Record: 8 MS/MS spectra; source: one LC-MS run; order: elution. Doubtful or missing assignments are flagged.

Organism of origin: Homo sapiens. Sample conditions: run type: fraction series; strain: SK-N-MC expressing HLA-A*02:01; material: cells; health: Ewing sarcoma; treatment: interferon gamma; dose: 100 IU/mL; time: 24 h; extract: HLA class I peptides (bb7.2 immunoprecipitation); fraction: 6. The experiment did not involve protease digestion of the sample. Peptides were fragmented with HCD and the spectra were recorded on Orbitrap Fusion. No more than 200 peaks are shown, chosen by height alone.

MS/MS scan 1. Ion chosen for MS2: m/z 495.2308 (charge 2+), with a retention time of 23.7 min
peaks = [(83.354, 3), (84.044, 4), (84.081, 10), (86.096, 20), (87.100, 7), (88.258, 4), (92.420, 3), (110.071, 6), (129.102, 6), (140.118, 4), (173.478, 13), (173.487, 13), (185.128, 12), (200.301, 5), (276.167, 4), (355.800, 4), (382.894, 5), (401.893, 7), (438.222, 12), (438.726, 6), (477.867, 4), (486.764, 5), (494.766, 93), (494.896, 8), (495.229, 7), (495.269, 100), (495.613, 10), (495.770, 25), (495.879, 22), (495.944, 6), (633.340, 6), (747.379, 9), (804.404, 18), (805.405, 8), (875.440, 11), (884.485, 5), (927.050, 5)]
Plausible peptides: none found

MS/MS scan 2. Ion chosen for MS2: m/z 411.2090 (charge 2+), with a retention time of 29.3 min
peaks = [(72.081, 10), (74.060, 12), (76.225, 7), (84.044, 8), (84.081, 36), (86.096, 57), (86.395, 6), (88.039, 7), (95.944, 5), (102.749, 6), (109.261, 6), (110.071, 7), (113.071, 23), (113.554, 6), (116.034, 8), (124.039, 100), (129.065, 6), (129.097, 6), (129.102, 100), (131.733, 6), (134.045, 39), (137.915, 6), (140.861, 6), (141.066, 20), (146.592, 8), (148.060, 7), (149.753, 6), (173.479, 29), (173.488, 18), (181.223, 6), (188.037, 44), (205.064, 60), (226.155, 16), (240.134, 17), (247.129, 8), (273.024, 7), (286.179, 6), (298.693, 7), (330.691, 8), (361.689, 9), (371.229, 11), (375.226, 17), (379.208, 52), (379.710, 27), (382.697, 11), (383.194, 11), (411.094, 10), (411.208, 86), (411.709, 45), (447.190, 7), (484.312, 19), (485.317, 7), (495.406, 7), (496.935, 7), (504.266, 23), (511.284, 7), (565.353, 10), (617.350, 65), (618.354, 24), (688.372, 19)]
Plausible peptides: no reliable match

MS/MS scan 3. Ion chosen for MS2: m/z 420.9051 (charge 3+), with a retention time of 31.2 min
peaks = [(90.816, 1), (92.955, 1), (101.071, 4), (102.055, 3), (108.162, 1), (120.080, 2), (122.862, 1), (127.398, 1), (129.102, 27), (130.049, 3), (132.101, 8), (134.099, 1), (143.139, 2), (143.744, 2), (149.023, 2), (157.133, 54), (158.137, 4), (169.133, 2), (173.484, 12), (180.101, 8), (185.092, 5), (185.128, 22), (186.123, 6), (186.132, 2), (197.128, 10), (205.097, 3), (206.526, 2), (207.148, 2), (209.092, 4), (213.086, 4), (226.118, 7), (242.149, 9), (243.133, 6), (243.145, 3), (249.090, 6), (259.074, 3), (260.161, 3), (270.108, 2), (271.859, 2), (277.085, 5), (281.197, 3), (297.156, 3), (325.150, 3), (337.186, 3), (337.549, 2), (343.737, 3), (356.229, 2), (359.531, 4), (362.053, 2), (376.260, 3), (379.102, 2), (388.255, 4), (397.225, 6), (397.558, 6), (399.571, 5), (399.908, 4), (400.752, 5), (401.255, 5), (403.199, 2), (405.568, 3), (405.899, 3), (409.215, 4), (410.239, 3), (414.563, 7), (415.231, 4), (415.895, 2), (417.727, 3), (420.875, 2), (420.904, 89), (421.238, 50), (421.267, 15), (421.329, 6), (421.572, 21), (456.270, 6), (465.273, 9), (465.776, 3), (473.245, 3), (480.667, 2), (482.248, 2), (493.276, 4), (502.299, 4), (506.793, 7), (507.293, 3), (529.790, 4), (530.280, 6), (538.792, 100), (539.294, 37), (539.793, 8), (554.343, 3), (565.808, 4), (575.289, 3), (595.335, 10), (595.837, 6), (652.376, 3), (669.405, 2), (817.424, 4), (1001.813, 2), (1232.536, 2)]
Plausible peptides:
- ALM(+15.99)EGKINKQL: 0.99
Formula: C54H97N15O17S
Explained intensity: 72%
Bond coverage: 8 of 10
Residues the ladder does not order: G5-I7
Ion assignments: 101.071: imm. Q; 102.055: imm. E; 132.101: y1; 157.133: a2; 158.137: a2 isotope; 185.128: b2; 186.123: int(GK); 186.132: b2 isotope; 242.149: y2-H2O; 243.133: y2-NH3; 243.145: int(NK); 249.090: int(M(+15.99)E-CO); 259.074: int(M(+15.99)E-H2O); 260.161: y2; 277.085: int(M(+15.99)E); 356.229: int(KIN); 359.531: y9+++; 388.255: y3; 397.225: y10+++; 397.558: y10+++ isotope; 399.571: parent-CH4SO+++; 399.908: parent-CH4SO+++ isotope; 400.752: y7++; 401.255: y7++ isotope; 415.231: parent-NH3+++; 420.904: parent+++; 421.238: parent+++ isotope; 421.572: parent+++ 2nd isotope; 456.270: y8-H2O++; 465.273: y8++; 465.776: y8++ isotope; 502.299: y4; 506.793: y9-CH4SO++; 507.293: y9-CH4SO++ isotope; 529.790: y9-H2O++; 530.280: y9-NH3++; 538.792: y9++; 539.294: y9++ isotope; 539.793: y9++ 2nd isotope; 595.335: y10++; 595.837: y10++ isotope

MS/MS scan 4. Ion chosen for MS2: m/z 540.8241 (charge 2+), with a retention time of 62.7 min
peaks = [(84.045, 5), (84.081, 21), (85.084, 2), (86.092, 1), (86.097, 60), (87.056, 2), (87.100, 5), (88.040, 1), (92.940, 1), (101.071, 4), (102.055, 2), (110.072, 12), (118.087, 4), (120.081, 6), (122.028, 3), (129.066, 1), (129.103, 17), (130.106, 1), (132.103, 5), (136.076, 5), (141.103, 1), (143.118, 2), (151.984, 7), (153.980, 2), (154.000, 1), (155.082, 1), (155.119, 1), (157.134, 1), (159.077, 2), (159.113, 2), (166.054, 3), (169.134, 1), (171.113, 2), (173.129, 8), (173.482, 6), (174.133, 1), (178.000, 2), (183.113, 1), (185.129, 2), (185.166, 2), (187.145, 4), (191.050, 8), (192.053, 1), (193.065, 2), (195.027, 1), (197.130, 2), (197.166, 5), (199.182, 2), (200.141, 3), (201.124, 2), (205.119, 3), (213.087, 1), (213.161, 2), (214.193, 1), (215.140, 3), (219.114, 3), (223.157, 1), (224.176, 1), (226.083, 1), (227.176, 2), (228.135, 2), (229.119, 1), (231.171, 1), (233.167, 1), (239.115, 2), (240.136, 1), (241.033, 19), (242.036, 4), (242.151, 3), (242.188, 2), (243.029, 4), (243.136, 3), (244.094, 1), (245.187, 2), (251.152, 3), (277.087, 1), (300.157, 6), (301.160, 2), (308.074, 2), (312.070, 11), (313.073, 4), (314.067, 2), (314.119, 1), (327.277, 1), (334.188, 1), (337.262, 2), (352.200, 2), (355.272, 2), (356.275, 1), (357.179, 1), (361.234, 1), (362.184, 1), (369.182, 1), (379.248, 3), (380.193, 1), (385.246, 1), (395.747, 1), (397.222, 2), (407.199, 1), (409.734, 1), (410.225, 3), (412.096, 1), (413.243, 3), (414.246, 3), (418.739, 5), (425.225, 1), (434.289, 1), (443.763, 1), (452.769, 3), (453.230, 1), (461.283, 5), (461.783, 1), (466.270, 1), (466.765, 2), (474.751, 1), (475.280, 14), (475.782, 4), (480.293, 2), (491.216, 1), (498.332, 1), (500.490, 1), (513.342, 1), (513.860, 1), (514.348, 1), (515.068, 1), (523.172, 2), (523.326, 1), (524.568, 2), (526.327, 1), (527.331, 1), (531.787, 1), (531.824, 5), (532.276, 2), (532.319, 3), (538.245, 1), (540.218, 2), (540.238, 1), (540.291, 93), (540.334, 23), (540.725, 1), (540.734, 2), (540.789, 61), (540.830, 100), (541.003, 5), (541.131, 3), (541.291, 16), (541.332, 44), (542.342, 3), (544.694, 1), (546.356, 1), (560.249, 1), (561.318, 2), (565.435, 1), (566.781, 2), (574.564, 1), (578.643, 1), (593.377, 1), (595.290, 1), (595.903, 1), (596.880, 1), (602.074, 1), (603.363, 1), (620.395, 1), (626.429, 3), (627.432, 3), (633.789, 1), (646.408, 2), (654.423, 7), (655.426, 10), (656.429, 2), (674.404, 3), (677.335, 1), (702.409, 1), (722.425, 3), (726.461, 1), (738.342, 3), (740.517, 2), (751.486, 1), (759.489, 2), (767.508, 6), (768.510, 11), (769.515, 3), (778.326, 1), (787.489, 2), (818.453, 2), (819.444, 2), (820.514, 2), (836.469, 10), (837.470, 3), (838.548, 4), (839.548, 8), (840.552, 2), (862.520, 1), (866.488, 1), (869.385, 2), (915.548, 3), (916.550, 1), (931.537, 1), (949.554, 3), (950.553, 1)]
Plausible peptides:
- KLHTLENLL: 0.95
Formula: C49H85N13O14
Explained intensity: 32%
Bond coverage: 7 of 8
Residues the ladder does not order: K1-L2
Ion assignments: 84.045: imm. E-H2O; 84.081: imm. K-NH3; 85.084: imm. K-NH3 isotope; 86.097: imm. L/I; 87.056: imm. N; 87.100: imm. L/I isotope; 102.055: imm. E; 110.072: imm. H; 132.103: y1; 214.193: a2; 224.176: b2-H2O; 227.176: y2-H2O; 242.188: b2; 245.187: y2; 334.188: int(LHT-H2O); 352.200: int(LHT); 357.179: int(LEN); 361.234: b3-H2O; 379.248: b3; 409.734: b7-H2O++; 410.225: b7-NH3++; 418.739: b7++; 466.270: b8-H2O++; 466.765: b8-NH3++; 475.280: b8++; 475.782: b8++ isotope; 480.293: b4; 531.824: parent-H2O++; 532.319: parent-NH3++; 540.830: parent++; 593.377: b5; 702.409: y6; 722.425: b6; 818.453: b7-H2O; 819.444: b7-NH3; 836.469: b7; 837.470: b7 isotope; 931.537: b8-H2O; 949.554: b8; 950.553: b8 isotope

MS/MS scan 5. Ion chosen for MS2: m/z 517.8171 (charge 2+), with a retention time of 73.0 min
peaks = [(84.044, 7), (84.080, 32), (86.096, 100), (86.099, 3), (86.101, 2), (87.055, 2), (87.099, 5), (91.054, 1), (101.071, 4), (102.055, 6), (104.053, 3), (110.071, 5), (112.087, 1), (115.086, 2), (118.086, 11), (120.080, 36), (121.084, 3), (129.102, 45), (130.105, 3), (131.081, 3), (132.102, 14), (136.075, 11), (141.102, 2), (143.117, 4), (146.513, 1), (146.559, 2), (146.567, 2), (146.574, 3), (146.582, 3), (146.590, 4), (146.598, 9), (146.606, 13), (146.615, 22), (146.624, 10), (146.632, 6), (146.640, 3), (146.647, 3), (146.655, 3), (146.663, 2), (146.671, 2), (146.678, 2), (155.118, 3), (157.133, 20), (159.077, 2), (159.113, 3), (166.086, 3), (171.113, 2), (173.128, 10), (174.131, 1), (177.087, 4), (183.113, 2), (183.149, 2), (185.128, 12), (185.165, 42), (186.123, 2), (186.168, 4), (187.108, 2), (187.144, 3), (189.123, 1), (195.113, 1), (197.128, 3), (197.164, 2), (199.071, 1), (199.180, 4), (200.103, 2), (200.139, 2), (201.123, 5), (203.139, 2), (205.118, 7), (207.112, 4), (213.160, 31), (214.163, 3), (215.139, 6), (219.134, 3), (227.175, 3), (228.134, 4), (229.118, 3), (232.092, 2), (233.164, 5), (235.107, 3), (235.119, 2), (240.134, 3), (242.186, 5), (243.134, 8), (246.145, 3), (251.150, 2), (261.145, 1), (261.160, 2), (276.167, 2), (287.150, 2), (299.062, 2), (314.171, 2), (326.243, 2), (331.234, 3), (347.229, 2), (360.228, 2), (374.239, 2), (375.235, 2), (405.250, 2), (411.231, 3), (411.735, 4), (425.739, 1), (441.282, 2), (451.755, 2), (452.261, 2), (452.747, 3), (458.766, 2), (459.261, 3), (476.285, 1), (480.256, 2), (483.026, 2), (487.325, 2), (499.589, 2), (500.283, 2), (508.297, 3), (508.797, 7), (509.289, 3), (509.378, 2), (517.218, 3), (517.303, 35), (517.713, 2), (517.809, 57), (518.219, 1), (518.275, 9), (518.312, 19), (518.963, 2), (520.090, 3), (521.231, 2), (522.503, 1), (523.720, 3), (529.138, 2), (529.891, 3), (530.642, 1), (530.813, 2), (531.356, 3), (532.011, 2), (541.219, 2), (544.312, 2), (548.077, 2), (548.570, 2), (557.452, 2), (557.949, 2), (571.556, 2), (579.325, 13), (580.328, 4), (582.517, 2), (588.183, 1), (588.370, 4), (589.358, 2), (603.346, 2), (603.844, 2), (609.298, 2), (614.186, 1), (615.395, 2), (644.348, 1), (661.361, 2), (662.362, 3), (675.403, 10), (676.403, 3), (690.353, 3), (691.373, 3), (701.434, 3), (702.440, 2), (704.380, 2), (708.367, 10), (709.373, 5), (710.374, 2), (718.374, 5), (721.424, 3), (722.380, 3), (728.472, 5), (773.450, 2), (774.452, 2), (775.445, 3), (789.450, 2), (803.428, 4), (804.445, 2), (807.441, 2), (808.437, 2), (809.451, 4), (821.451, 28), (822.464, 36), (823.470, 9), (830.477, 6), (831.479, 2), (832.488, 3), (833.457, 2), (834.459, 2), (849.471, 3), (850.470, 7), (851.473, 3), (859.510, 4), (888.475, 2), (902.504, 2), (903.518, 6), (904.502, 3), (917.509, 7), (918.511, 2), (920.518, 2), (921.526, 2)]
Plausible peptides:
- VLFSGSLKAI: 0.95
Formula: C49H83N11O13
Explained intensity: 31%
Bond coverage: 7 of 9
Residues the ladder does not order: V1-L2, S6-L7
Ion assignments: 84.080: imm. K-NH3; 86.096: imm. L/I; 120.080: imm. F; 121.084: imm. F isotope; 132.102: y1; 185.165: a2; 186.168: a2 isotope; 203.139: y2; 213.160: b2; 214.163: b2 isotope; 232.092: int(SGS); 331.234: y3; 360.228: b3; 411.735: y8++; 531.356: y5; 588.370: y6; 675.403: y7; 676.403: y7 isotope; 822.464: y8; 823.470: y8 isotope; 832.488: b8; 903.518: b9
Probably co-isolated: ALYEALKNL (2+), giving 185.128: b2; 246.145: y2; 374.239: y3; 487.325: y4; 789.450: b7; 850.470: y7

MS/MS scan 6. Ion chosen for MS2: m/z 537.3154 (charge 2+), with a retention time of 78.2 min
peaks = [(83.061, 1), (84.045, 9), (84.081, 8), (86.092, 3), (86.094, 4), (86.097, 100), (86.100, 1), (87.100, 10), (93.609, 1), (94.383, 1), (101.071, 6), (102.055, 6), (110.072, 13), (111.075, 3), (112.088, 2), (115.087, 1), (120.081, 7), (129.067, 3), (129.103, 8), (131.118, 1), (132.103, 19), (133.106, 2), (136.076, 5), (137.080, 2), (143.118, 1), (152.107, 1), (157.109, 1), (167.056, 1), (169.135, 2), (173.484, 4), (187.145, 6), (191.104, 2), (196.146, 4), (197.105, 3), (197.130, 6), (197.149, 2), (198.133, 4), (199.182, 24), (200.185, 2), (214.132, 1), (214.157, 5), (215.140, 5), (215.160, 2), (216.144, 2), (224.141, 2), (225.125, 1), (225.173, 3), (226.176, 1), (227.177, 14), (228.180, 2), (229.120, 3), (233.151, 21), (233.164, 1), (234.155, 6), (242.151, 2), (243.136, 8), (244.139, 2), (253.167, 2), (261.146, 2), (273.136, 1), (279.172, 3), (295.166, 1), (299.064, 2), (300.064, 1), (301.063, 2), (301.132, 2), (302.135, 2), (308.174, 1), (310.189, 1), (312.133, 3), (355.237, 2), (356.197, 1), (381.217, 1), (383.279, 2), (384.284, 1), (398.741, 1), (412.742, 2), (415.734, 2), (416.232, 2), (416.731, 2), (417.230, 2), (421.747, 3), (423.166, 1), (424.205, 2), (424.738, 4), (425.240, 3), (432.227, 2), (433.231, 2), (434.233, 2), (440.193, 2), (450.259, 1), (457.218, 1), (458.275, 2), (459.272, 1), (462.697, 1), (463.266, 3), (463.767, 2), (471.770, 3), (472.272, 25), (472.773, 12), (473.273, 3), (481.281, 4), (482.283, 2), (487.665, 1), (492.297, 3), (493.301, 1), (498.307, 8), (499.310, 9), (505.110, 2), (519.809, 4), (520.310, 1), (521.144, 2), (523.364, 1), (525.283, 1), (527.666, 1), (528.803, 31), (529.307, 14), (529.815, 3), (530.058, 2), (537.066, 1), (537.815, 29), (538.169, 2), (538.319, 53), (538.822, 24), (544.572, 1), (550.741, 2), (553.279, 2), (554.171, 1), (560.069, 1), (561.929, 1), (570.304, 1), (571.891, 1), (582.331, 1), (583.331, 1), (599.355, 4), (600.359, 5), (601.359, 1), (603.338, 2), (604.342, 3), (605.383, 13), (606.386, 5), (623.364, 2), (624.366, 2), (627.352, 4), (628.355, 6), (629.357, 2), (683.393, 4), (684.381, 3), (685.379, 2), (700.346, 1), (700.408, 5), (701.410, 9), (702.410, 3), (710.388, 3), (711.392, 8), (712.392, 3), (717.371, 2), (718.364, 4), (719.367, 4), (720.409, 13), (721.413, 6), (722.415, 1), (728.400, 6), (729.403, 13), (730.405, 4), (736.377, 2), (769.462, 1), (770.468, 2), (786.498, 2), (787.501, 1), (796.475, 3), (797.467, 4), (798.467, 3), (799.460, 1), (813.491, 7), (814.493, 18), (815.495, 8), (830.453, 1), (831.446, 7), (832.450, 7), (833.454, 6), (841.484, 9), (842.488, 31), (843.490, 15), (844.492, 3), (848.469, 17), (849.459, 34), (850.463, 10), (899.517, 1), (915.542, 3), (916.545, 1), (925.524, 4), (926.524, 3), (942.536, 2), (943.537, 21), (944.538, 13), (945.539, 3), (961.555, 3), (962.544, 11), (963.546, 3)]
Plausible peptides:
- RLLDETLTL: 0.95
Formula: C47H84N12O16
Explained intensity: 26%
Bond coverage: 6 of 8
Residues the ladder does not order: R1-L3
Ion assignments: 84.045: imm. E-H2O; 86.097: imm. L/I; 87.100: imm. L/I isotope; 102.055: imm. E; 112.088: imm. R-NH3; 132.103: y1; 133.106: y1 isotope; 215.140: y2-H2O; 216.144: y2-H2O isotope; 233.151: y2; 234.155: y2 isotope; 253.167: b2-NH3; 383.279: b3; 471.770: b8++; 481.281: b4-NH3; 482.283: b4-NH3 isotope; 498.307: b4; 528.803: parent-NH3++; 529.307: parent-NH3++ isotope; 599.355: a5; 627.352: b5; 700.408: a6; 710.388: b6-H2O; 728.400: b6; 813.491: a7; 841.484: b7; 899.517: y8-H2O; 942.536: b8
Probably co-isolated: QILDGIHYL (2+), giving 242.151: b2; 295.166: y2; 355.237: b3; 432.227: y3; 830.453: y7; 943.537: y8

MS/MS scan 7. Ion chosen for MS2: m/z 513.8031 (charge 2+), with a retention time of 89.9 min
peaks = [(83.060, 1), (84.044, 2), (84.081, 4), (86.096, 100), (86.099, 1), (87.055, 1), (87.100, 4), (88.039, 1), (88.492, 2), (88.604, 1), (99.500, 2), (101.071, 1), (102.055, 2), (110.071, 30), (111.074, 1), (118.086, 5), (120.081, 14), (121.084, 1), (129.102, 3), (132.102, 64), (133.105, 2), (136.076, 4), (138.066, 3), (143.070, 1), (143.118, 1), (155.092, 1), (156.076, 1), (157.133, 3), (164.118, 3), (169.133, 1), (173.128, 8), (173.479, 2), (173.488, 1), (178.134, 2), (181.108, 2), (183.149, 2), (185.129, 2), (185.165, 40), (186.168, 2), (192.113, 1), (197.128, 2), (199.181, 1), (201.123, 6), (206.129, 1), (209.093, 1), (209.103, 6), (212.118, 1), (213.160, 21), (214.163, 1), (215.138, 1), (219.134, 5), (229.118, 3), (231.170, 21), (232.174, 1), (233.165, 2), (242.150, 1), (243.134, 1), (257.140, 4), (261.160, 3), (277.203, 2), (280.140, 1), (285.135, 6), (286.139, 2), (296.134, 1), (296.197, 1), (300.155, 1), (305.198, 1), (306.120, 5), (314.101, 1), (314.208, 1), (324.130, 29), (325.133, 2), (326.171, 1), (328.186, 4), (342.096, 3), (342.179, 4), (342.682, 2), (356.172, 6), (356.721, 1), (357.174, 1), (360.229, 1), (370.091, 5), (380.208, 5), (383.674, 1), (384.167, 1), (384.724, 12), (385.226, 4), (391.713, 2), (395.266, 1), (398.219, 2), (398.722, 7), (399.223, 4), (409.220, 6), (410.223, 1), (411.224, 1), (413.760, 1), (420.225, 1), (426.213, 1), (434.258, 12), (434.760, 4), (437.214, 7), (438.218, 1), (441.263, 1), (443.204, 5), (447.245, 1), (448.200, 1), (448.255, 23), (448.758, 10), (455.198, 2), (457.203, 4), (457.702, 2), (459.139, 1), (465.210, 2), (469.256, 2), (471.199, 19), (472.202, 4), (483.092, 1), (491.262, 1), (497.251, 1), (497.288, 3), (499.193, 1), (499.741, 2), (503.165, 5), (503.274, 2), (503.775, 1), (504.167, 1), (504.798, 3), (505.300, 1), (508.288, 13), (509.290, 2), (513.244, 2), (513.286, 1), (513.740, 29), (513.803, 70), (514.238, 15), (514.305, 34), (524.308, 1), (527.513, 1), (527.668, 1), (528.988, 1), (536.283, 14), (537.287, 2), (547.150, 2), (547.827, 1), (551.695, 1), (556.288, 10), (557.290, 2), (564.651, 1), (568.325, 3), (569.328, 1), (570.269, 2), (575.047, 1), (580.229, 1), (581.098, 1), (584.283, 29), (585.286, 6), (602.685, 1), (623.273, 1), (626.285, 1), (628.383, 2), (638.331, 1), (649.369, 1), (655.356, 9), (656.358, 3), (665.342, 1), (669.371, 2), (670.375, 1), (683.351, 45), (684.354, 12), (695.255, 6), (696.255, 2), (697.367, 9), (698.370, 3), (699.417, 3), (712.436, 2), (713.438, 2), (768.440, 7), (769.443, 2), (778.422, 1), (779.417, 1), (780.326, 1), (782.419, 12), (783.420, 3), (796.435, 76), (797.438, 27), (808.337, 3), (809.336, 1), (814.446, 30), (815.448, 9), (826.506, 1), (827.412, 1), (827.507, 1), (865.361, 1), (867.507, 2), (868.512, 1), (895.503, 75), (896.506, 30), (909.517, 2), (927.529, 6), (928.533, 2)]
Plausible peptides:
- VLDAHFLVL: 0.98
Formula: C50H79N11O12
Explained intensity: 73%
Bond coverage: 8 of 8
Residues the ladder does not order: none
Ion assignments: 86.096: imm. L/I; 87.100: imm. L/I isotope; 88.039: imm. D; 110.071: imm. H; 111.074: imm. H isotope; 120.081: imm. F; 121.084: imm. F isotope; 132.102: y1; 133.105: y1 isotope; 181.108: int(AH-CO); 185.165: a2; 186.168: a2 isotope; 201.123: int(LD-CO); 209.103: int(AH); 213.160: b2; 214.163: b2 isotope; 229.118: int(LD); 231.170: y2; 232.174: y2 isotope; 233.165: int(FL-CO); 257.140: int(HF-CO); 261.160: int(FL); 285.135: int(HF); 286.139: int(HF) isotope; 300.155: int(LDA); 324.130: int(DAH); 325.133: int(DAH) isotope; 328.186: b3; 342.179: b6++; 342.682: b6++ isotope; 356.172: int(AHF); 357.174: int(AHF) isotope; 360.229: int(FLV); 398.219: int(HFL); 398.722: b7++; 399.223: b7++ isotope; 437.214: int(LDAH); 438.218: int(LDAH) isotope; 448.255: b8++; 448.758: b8++ isotope; 469.256: int(AHFL); 471.199: int(DAHF); 472.202: int(DAHF) isotope; 497.288: int(HFLV); 504.798: parent-H2O++; 505.300: parent-H2O++ isotope; 508.288: a5; 509.290: a5 isotope; 513.803: parent++; 514.305: parent++ isotope; 536.283: b5; 537.287: b5 isotope; 628.383: y5; 655.356: a6; 656.358: a6 isotope; 665.342: b6-H2O; 683.351: b6; 684.354: b6 isotope; 699.417: y6; 768.440: a7; 769.443: a7 isotope; 778.422: b7-H2O; 796.435: b7; 797.438: b7 isotope; 814.446: y7; 815.448: y7 isotope; 867.507: a8; 868.512: a8 isotope; 895.503: b8; 896.506: b8 isotope; 909.517: y8-H2O; 927.529: y8; 928.533: y8 isotope

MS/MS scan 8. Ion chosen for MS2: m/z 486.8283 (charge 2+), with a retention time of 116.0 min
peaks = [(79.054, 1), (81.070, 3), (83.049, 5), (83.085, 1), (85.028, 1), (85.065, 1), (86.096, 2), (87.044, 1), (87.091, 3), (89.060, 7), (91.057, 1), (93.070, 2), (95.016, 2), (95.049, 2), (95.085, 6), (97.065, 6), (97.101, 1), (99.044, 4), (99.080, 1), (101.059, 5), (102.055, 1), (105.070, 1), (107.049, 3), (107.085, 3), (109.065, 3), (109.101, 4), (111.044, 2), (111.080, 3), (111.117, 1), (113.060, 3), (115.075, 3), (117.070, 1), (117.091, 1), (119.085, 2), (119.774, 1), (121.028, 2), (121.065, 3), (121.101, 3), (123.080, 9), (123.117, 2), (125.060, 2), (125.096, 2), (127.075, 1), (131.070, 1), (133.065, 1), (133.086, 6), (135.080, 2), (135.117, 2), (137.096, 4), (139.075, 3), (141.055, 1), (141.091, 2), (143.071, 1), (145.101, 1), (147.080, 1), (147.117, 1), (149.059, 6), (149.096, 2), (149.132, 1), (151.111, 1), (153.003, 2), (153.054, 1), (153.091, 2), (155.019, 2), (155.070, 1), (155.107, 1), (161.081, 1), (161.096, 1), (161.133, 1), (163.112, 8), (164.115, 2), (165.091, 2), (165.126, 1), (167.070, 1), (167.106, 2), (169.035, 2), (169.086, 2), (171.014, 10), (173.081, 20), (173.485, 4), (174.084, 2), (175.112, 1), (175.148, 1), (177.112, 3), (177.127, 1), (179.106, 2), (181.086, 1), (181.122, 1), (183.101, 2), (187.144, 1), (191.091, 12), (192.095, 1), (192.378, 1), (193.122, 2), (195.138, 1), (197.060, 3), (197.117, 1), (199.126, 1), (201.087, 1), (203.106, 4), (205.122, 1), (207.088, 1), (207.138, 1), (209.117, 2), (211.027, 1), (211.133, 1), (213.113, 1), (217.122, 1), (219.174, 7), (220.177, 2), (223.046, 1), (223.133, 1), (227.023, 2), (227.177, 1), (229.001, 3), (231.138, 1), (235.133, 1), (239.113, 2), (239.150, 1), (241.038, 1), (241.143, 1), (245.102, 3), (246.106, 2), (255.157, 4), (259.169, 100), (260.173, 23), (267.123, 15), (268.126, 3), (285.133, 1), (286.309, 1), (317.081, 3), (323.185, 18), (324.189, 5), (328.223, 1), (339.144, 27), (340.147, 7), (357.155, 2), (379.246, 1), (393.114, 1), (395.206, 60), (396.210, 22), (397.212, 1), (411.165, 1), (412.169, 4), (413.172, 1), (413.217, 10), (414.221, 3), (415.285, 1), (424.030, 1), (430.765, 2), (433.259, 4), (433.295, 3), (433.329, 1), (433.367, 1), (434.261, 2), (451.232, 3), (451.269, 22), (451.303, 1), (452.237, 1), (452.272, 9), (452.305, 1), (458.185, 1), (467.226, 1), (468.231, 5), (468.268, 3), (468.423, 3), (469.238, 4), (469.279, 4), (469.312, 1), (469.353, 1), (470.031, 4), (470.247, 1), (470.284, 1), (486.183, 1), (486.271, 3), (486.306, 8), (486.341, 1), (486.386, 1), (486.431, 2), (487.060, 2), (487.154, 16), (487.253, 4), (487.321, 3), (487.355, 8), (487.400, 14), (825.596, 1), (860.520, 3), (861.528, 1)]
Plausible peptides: no reliable match